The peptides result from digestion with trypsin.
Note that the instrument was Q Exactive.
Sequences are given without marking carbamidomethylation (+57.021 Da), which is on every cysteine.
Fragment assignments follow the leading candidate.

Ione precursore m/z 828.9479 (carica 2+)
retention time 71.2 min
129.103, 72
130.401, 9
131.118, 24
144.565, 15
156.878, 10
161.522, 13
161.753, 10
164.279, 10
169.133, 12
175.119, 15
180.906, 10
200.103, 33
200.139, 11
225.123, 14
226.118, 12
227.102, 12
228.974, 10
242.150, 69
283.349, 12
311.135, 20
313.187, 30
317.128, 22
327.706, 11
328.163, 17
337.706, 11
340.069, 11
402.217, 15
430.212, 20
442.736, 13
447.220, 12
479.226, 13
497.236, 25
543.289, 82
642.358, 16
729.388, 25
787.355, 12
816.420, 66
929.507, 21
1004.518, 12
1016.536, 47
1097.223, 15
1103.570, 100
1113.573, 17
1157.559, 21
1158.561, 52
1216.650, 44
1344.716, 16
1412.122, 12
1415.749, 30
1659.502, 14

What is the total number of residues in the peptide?
16 amino acid residues.

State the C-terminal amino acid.
Arginine (R).

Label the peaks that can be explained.
175.119: y(1), 200.103: internal QA, 225.123: b(2)-17, 242.150: b(2), 313.187: b(3), 328.163: internal QAQ, 543.289: y(5), 642.358: y(6), 729.388: y(7), 816.420: y(8), 929.507: y(9), 1016.536: y(10), 1103.570: y(11), 1216.650: y(12), 1344.716: y(13), 1415.749: y(14)

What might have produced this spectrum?
1. IQAQLSSLSSVPAAER, 0.99

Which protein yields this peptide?
Signal transducer and activator of transcription (LOC127373061, A0A8P4KMN0), residues 185 to 200.